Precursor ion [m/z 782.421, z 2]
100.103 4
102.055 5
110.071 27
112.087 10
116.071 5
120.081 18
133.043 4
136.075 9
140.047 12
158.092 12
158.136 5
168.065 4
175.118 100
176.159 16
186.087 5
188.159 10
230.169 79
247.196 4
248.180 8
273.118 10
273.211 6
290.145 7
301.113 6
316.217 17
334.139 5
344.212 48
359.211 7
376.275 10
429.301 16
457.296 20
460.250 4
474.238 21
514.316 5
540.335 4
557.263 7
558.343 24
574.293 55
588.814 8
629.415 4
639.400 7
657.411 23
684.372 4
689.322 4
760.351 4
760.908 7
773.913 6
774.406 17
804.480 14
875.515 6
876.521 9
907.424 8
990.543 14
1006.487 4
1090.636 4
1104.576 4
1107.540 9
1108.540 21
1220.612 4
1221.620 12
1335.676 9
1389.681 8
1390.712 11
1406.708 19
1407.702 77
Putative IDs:
1. [+229.1629]-NITVFADNAVDR | confident
Share of listed intensity explained: 60% | Neutral mass: 1562.827 Da | Residues whose order the peaks leave open: A9-V10
Peak identities:
175.118 y1
290.145 y2
460.250 y4
574.293 y5
689.322 y6
760.351 y7
907.424 y8
1006.487 y9
1107.540 y10
1220.612 y11
344.212 b1
457.296 b2
558.343 b3
657.411 b4
804.480 b5
875.515 b6
990.543 b7
1104.576 b8
158.092 y1-NH3
273.118 y2-NH3
557.263 y5-NH3
540.335 b3-H2O
639.400 b4-H2O
316.217 a1
429.301 a2
629.415 a4
186.087 int(NA)
301.113 int(ADN)
334.139 int(FAD)
112.087 imm(R-NH3)
120.081 imm(F)
230.169 tag ion

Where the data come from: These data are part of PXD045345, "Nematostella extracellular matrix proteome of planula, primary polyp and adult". Taxon: Nematostella vectensis. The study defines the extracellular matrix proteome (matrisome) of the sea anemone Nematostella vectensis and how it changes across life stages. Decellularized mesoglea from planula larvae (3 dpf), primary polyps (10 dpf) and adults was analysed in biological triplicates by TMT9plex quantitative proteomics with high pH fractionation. Sample details: material: decellularized mesoglea (extracellular matrix). The proteins were cleaved with trypsin. Acquisition instrument: Q Exactive.